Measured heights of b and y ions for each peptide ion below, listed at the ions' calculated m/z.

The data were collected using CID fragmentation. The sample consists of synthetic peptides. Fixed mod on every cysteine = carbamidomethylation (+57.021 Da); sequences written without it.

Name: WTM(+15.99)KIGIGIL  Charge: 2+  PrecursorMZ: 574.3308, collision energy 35
245.186   62 <y2> | 288.134   118 <b2> | 302.207   60 <y3> | 357.250   11 <y7^2> | 367.189   3 <b6^2> | 415.292   62 <y4> |
423.731   25 <b7^2> | 430.767   47 <y8^2> | 435.170   80 <b3> | 452.241   150 <b8^2> | 472.313   109 <y5> | 481.291   87 <y9^2> |
508.784   999 <b9^2> | 563.265   84 <b4> | 585.397   41 <y6> | 676.349   132 <b5> | 713.492   144 <y7> | 733.370   46 <b6> |
846.454   202 <b7> | 860.527   420 <y8> | 903.476   205 <b8> | 961.575   89 <y9> | 1016.560   92 <b9>

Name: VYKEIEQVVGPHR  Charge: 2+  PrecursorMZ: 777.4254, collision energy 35
263.139   23 <b2> | 312.178   25 <y2> | 381.705   5 <b6^2> | 391.234   57 <b3> | 409.231   276 <y3> | 461.249   8 <y8^2> |
466.252   999 <y4> | 495.269   4 <b8^2> | 520.277   281 <b4> | 565.320   606 <y5> | 573.314   12 <b10^2> | 582.312   40 <y10^2> |
621.840   41 <b11^2> | 633.361   174 <b5> | 646.359   806 <y11^2> | 664.389   284 <y6> | 690.370   17 <b12^2> | 727.891   206 <y12^2> |
762.403   295 <b6> | 792.448   471 <y7> | 890.462   120 <b7> | 921.490   679 <y8> | 989.530   251 <b8> | 1034.574   590 <y9> |
1088.599   559 <b9> | 1145.620   260 <b10> | 1163.617   485 <y10> | 1242.673   10 <b11> | 1291.712   68 <y11> | 1379.732   138 <b12> |
1454.775   1 <y12>

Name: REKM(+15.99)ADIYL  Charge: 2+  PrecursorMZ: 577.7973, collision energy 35
281.144   3 <b4^2> | 286.151   87 <b2> | 295.165   541 <y2> | 316.663   52 <b5^2> | 374.176   195 <b6^2> | 408.249   82 <y3> |
414.246   143 <b3> | 430.718   465 <b7^2> | 435.225   14 <y7^2> | 499.747   14 <y8^2> | 512.250   999 <b8^2> | 523.276   55 <y4> |
561.281   108 <b4> | 594.313   8 <y5> | 632.318   120 <b5> | 741.349   16 <y6> | 747.345   449 <b6> | 860.429   821 <b7> |
869.444   14 <y7> | 998.486   6 <y8> | 1023.493   45 <b8>

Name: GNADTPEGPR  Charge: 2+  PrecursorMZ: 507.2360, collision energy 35
172.072   132 <b2> | 175.119   36 <y1> | 243.109   148 <b3> | 272.172   41 <y2> | 278.148   10 <y5^2> | 329.193   140 <y3> |
358.136   172 <b4> | 386.185   23 <y7^2> | 421.704   81 <y8^2> | 458.236   104 <y4> | 459.183   406 <b5> | 478.725   88 <y9^2> |
555.289   999 <y5> | 556.236   293 <b6> | 656.336   369 <y6> | 685.279   61 <b7> | 742.300   28 <b8> | 771.363   463 <y7> |
839.353   25 <b9> | 842.400   246 <y8>

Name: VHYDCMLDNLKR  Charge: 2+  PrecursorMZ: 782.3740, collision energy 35
237.135   203 <b2> | 303.214   41 <y2> | 400.198   225 <b3> | 403.652   5 <b6^2> | 416.298   65 <y3> | 445.250   29 <y7^2> |
460.194   17 <b7^2> | 515.225   249 <b4> | 525.265   44 <y8^2> | 530.341   615 <y4> | 582.779   29 <y9^2> | 631.271   26 <b10^2> |
645.368   205 <y5> | 664.310   455 <y10^2> | 675.255   70 <b5> | 695.318   24 <b11^2> | 732.840   764 <y11^2> | 758.452   215 <y6> |
806.296   92 <b6> | 889.492   134 <y7> | 919.380   156 <b7> | 1034.407   392 <b8> | 1049.523   506 <y8> | 1148.450   33 <b9> |
1164.550   483 <y9> | 1261.534   142 <b10> | 1327.613   999 <y10> | 1389.629   165 <b11> | 1464.672   5 <y11>

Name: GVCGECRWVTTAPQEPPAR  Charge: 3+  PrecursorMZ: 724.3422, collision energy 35
220.634   2 <y4^2> | 246.156   4 <y2> | 285.156   5 <y5^2> | 317.128   6 <b3> | 343.209   9 <y3> | 349.185   4 <y6^2> |
374.149   5 <b4> | 397.711   244 <y7^2> | 410.165   2 <b7^2> | 433.230   42 <y8^2> | 440.262   150 <y4> | 483.754   17 <y9^2> |
503.192   27 <b5> | 503.205   27 <b8^2> | 534.278   52 <y10^2> | 552.739   58 <b9^2> | 569.304   48 <y5> | 583.812   18 <y11^2> |
603.263   67 <b10^2> | 653.787   79 <b11^2> | 663.223   27 <b6> | 676.852   26 <y12^2> | 689.306   999 <b12^2> | 697.363   58 <y6> |
737.832   12 <b13^2> | 794.416   989 <y7> | 801.861   48 <b14^2> | 819.324   41 <b7> | 834.917   25 <y14^2> | 865.453   80 <y8> |
866.383   266 <b15^2> | 899.439   22 <y15^2> | 914.909   20 <b16^2> | 927.949   51 <y16^2> | 963.435   11 <b17^2> | 966.500   45 <y9> |
998.954   67 <b18^2> | 1005.403   12 <b8> | 1007.965   14 <y17^2> | 1057.499   4 <y18^2> | 1067.548   50 <y10> | 1104.471   40 <b9> |
1166.616   4 <y11> | 1205.519   18 <b10> | 1306.567   18 <b11> | 1352.696   1 <y12> | 1377.604   93 <b12>